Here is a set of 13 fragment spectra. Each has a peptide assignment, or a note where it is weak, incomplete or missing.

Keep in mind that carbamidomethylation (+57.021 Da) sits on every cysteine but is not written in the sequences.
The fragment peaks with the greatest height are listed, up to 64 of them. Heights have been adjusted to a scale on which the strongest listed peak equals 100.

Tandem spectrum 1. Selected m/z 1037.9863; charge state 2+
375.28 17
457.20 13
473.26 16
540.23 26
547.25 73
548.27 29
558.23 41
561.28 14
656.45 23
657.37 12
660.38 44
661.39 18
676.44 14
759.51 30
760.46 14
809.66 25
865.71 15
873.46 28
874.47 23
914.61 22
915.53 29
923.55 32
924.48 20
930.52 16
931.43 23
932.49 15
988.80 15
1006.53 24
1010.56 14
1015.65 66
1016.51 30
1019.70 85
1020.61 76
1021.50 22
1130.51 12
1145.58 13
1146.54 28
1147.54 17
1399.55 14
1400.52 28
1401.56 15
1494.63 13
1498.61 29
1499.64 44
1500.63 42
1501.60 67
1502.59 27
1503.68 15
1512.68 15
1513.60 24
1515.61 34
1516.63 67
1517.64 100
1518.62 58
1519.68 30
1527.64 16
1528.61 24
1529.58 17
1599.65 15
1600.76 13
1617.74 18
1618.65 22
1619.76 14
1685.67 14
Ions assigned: 375.28 = y3 +LSR | 547.25 = y5 +GD | 660.38 = y6 +I | 874.47 = y8 +DV | 931.43 = y9 +G | 1146.54 = y11 +NT | 1517.64 = y14 +P(ox)EE | 1618.65 = y15 +T | 457.20 = b4 | 558.23 = b5 +T | 1528.61 = b14 | 473.26 = y4-17 | 540.23 = b5-18 | 759.51 = y7 or y14^2+ | 548.27 = y5 isotope | 661.39 = y6 isotope | 932.49 = y9 isotope | 1147.54 = y11 isotope | 1518.62 = y14 isotope | 1529.58 = b14 isotope | 1619.76 = y15 isotope
Proposed sequence: VEVETP(ox)EENTGDVIGDLSR - 0.70

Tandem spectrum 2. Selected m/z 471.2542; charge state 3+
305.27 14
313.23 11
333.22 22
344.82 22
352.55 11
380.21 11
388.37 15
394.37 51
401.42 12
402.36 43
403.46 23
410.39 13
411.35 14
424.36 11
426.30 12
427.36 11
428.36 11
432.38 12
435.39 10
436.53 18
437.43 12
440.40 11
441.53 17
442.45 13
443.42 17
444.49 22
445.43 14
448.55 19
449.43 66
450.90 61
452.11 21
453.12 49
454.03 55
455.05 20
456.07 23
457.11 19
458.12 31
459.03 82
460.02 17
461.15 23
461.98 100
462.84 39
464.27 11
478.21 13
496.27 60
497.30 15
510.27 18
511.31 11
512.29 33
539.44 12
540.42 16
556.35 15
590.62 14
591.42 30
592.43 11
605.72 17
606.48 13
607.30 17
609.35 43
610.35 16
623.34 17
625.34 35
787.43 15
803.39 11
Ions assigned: none made
Proposed sequence: unassigned

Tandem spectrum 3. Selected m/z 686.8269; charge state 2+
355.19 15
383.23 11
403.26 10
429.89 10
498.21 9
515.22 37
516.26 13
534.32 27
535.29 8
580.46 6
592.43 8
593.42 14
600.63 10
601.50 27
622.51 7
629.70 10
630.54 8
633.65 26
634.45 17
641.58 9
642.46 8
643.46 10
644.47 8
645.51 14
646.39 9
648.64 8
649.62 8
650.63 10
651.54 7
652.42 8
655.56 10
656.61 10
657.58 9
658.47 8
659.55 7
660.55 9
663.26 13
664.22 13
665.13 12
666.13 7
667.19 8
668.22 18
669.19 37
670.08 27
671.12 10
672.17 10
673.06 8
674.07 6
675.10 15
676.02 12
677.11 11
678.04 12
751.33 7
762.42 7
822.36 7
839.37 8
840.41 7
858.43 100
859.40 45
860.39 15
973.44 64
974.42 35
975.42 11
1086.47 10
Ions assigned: 403.26 = y3 +VER | 534.32 = y4 +M | 858.43 = y7 +PQV | 429.89 = y7^2+ | 973.44 = y8 +D | 1086.47 = y9 +I | 515.22 = b5 | 839.37 = b8 +PQV | 383.23 = b4-17 | 498.21 = b5-17 | 822.36 = b8-17 | 678.04 = precursor-18^2+ | 535.29 = y4 isotope | 859.40 = y7 isotope | 974.42 = y8 isotope
Proposed sequence: NN(deam)GIDPQVMVER - 0.98
Chemical formula: C56H93N17O21S
Backbone bonds with an ion: 5 of 11

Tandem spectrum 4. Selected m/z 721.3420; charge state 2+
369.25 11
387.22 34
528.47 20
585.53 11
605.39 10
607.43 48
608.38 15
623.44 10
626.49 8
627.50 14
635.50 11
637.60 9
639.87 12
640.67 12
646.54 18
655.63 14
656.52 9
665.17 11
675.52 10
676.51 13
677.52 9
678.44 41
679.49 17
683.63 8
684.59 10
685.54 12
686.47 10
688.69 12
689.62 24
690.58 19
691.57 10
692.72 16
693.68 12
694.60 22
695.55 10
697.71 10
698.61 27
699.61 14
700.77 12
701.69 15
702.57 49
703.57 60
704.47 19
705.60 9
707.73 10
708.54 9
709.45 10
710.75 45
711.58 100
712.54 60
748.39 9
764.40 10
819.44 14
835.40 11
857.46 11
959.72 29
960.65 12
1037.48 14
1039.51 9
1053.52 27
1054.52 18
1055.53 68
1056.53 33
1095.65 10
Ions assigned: 623.44 = y5 | 857.46 = y7 +YA | 1055.53 = y9 +PT | 528.47 = y9^2+ | 387.22 = b4 | 748.39 = b7 +PTY | 819.44 = b8 +A | 369.25 = b4-18 | 1056.53 = y9 isotope
Proposed sequence: IGTDPTYAP(ox)FESK - 0.20; else IGTDP(ox)TYAPFESK - 0.15
The fragments leave the site open.

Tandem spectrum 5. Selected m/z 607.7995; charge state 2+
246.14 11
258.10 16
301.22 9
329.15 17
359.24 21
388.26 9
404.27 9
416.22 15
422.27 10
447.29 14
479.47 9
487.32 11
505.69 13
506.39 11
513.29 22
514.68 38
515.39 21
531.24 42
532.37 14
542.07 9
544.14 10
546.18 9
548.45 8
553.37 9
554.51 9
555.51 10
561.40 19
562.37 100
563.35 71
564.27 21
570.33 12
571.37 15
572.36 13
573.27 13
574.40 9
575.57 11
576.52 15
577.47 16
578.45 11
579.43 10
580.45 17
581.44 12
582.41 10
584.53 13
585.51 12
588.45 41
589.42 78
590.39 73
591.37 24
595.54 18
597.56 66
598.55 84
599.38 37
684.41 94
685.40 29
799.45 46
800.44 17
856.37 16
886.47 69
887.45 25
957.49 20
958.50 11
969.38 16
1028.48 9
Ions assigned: 246.14 = y2 +AR | 359.24 = y3 +I | 684.41 = y6 +PEV | 799.45 = y7 +N(deam) | 886.47 = y8 +S | 957.49 = y9 +A | 479.47 = y9^2+ | 1028.48 = y10 +A | 514.68 = y10^2+ | 258.10 = b3 +GEA | 329.15 = b4 +A | 416.22 = b5 +S | 531.24 = b6 +N(deam) | 856.37 = b9 +PEV | 969.38 = b10 +I | 513.29 = b6-18 | 301.22 = a4 | 388.26 = a5 | 570.33 = y5-17 or y11-18^2+ | 598.55 = precursor-18^2+ | 532.37 = b6 isotope | 685.40 = y6 isotope | 800.44 = y7 isotope | 887.45 = y8 isotope | 958.50 = y9 isotope
Proposed sequence: GEAASN(deam)PEVIAR - 0.98
Chemical formula: C50H83N15O20
Backbone bonds with an ion: 7 of 11

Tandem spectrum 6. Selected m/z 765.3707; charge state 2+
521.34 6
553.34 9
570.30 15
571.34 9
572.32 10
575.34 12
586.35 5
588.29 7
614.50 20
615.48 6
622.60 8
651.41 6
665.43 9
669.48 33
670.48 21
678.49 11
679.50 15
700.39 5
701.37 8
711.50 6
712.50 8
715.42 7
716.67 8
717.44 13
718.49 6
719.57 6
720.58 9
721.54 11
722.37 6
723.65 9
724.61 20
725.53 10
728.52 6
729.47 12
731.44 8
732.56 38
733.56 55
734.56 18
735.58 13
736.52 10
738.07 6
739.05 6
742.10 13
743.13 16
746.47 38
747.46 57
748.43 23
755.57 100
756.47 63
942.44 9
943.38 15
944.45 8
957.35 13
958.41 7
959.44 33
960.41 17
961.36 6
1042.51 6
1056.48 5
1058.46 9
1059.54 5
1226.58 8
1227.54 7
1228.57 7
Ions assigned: 588.29 = y4 | 717.44 = y5 +E | 959.44 = y8 +GNA | 1058.46 = y9 +V | 679.50 = y12^2+ +LGE | 942.44 = b10 | 678.49 = b13^2+ +H(ox)M(ox)L | 570.30 = y4-18 | 700.39 = y5-17 | 1226.58 = y11-18 | 553.34 = b6-18 | 718.49 = y5 isotope | 960.41 = y8 isotope | 1059.54 = y9 isotope
Proposed sequence: ATLGEVGNAEH(ox)M(ox)LR - 0.65

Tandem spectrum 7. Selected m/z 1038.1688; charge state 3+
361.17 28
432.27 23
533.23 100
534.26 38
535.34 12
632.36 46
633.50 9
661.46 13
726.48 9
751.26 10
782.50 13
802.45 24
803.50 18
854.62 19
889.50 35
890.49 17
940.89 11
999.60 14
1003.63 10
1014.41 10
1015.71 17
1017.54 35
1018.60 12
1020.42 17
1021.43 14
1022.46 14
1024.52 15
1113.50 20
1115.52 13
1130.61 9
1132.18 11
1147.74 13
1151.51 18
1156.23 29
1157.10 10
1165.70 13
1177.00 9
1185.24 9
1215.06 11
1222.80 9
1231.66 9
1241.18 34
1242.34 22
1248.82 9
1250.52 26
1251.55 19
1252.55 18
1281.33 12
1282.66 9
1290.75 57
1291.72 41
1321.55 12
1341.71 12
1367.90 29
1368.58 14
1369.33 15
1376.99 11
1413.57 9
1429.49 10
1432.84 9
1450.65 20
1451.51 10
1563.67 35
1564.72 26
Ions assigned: 361.17 = y3 +GER | 432.27 = y4 +A | 533.23 = y5 +T | 632.36 = y6 +V | 802.45 = y8 +GL | 889.50 = y9 +S | 1017.54 = y10 +Q | 751.26 = b6 | 1151.51 = b10 | 1250.52 = b11 +V | 1321.55 = b12 +A | 661.46 = b12^2+ | 1450.65 = b13 +E | 1563.67 = b14 +I | 782.50 = b14^2+ | 1156.23 = b20^2+ | 1241.18 = b22^2+ +GL | 1290.75 = b23^2+ +V | 1376.99 = b25^2+ +TA | 1367.90 = b25-18^2+ | 534.26 = y5 isotope | 633.50 = y6 isotope | 890.49 = y9 isotope | 1018.60 = y10 isotope | 1251.55 = b11 isotope | 1451.51 = b13 isotope | 1564.72 = b14 isotope
Proposed sequence: (ac)-HEIISEAEAEVAEIQEQFQSGLVTAGER - 0.85
Chemical formula: C133H210N36O50
Backbone bonds with an ion: 13 of 27

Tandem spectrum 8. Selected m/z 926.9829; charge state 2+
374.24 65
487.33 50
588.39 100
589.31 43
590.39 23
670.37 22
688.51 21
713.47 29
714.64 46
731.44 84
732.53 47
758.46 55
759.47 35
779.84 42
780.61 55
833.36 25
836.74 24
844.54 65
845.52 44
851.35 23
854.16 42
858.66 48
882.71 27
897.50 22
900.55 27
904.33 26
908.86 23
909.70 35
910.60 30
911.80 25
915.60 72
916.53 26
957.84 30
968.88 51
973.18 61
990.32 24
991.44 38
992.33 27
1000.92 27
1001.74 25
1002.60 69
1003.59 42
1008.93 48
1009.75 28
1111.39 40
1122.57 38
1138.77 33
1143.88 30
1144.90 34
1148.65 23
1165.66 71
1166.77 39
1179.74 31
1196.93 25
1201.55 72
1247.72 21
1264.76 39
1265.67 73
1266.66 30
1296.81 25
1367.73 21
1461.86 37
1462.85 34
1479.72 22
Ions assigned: 374.24 = y3 +AQR | 487.33 = y4 +L | 588.39 = y5 +T | 731.44 = y6 +E(me) | 844.54 = y7 +L | 915.60 = y8 +A | 1002.60 = y9 +S | 1165.66 = y10 +Y | 1264.76 = y11 +V | 688.51 = b7 | 851.35 = b8 +Y | 1122.57 = b11 +SAL | 1265.67 = b12 +E(me) | 1479.72 = b14 +TL | 713.47 = y6-18 | 897.50 = y8-18 | 1148.65 = y10-17 | 670.37 = b7-18 | 833.36 = b8-18 or y15^2+ | 1247.72 = y11-17 or b12-18 | 732.53 = y6 isotope | 845.52 = y7 isotope | 916.53 = y8 isotope | 1003.59 = y9 isotope | 1166.77 = y10 isotope | 1266.66 = b12 isotope
Proposed sequence: STAESIVYSALE(me)TLAQR - 0.90
Chemical formula: C80H133N21O29
Backbone bonds with an ion: 9 of 16

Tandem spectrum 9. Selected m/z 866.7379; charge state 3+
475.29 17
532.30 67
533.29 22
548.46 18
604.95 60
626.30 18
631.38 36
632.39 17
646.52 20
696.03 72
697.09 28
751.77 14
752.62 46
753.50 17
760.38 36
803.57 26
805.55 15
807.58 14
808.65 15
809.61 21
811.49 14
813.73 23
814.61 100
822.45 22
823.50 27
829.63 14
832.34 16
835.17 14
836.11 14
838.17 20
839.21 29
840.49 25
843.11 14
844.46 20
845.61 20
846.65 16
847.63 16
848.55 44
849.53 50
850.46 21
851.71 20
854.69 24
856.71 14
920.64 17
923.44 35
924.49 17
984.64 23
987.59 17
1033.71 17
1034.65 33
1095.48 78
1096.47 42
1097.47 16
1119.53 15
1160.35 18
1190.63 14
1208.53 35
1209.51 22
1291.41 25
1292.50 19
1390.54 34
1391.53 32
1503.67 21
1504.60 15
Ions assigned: 475.29 = y5 | 532.30 = y6 +G | 631.38 = y7 +V | 760.38 = y8 +E | 923.44 = y9 +Y | 1095.48 = y11 +N(deam)G | 548.46 = y11^2+ | 1208.53 = y12 +I | 604.95 = y12^2+ | 626.30 = b7 | 811.49 = b9 +AN | 1160.35 = b12 +AYD | 1291.41 = b13 +M | 646.52 = b13^2+ | 1390.54 = b14 +V | 696.03 = b14^2+ | 1503.67 = b15 +I | 752.62 = b15^2+ | 984.64 = b19^2+ | 1119.53 = b23^2+ | 533.29 = y6 isotope | 632.39 = y7 isotope | 924.49 = y9 isotope | 1096.47 = y11 isotope | 1209.51 = y12 isotope | 1292.50 = b13 isotope | 1391.53 = b14 isotope | 1504.60 = b15 isotope
Proposed sequence: TAPEGAVANAYDMVIN(deam)GYEVGGGSVR - 0.85
Chemical formula: C111H172N30O40S
Backbone bonds with an ion: 12 of 25

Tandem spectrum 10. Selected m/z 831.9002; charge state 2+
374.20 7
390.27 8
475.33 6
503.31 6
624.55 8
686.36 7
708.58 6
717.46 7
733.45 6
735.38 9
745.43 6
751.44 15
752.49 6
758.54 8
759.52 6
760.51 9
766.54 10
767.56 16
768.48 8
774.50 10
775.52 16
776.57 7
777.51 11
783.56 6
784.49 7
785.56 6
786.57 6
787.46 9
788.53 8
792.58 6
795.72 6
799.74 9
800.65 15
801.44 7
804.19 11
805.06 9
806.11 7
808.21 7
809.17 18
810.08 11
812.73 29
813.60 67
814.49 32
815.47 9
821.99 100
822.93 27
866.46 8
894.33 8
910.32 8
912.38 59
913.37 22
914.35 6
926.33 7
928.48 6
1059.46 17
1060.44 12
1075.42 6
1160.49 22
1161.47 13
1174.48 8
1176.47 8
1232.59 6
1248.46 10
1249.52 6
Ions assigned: 686.36 = y6 | 912.38 = y8 +PE | 1059.46 = y9 +F | 1160.49 = y10 +T | 775.52 = y13^2+ +P(ox)YI | 390.27 = b3 +LP(ox)Y | 503.31 = b4 +I | 751.44 = b6 +TF | 894.33 = y8-18 | 766.54 = y13-18^2+ | 733.45 = b6-18 | 1232.59 = b11-18 | 475.33 = a4 | 752.49 = b6 isotope | 913.37 = y8 isotope | 1060.44 = y9 isotope | 1161.47 = y10 isotope
Proposed sequence: LP(ox)YITFPEGSEEHK - 0.35

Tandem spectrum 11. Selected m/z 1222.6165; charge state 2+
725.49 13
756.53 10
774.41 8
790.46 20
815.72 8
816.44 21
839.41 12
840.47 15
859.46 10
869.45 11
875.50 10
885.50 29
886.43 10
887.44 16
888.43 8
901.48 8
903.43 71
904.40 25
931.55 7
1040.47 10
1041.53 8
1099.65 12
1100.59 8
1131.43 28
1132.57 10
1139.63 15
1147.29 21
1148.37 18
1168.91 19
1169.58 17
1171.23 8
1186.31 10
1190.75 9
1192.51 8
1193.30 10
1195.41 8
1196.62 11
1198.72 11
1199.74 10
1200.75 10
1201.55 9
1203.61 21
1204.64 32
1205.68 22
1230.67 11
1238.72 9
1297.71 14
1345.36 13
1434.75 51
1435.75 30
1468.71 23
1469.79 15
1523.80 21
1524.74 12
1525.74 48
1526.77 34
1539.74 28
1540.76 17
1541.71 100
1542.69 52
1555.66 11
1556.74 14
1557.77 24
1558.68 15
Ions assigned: none made
Proposed sequence: no reliable match

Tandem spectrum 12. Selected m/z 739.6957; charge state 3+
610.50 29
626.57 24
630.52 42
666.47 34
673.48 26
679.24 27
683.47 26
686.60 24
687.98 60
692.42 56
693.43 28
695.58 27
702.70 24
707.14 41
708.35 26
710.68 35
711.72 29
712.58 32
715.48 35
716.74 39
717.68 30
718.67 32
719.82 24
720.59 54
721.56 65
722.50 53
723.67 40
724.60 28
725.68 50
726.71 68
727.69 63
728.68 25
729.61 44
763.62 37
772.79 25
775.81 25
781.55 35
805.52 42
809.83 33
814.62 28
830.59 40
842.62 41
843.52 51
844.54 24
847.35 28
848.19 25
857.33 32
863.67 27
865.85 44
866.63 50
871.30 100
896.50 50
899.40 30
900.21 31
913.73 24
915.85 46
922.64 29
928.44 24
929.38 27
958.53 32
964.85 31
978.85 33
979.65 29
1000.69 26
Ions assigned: 692.42 = y7 | 805.52 = y8 +L | 630.52 = y12^2+ | 687.98 = y13^2+ +D | 830.59 = y16^2+ +DGI | 922.64 = y18^2+ +IA | 673.48 = b6 | 843.52 = b8 +GI | 958.53 = b9 +D | 707.14 = b13^2+ | 763.62 = b14^2+ +L | 1000.69 = b19^2+ | 693.43 = y7 isotope | 844.54 = b8 isotope
Proposed sequence: EMLIADGIDPN(deam)ELLNSMAAAK - 0.85
Chemical formula: C94H157N23O34S2
Backbone bonds with an ion: 8 of 20

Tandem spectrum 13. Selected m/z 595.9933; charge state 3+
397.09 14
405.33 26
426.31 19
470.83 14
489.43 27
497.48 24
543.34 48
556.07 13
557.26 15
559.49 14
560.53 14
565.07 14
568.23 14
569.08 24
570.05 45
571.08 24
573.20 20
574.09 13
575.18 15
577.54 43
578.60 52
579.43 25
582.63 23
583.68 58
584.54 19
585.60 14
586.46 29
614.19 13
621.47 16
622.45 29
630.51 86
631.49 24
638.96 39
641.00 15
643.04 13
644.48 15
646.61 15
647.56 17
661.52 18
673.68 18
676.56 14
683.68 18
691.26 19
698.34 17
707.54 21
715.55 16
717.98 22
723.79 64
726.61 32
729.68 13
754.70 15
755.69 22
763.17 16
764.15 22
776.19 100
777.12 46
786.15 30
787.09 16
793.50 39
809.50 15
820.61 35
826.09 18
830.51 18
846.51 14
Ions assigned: none made
Proposed sequence: no reliable match

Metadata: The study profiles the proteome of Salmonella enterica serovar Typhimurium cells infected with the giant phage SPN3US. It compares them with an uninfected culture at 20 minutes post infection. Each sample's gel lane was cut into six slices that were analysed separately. Cells pelleted and boiled in SDS buffer; SDS-PAGE with six gel slices per lane; TCEP reduction, iodoacetamide alkylation, trypsin digestion; label-free HPLC-ESI-MS/MS on an LTQ Orbitrap Velos Pro. The protease used was trypsin. Instrument = LTQ Orbitrap Velos. Fragment tolerance: 0.5 m/z.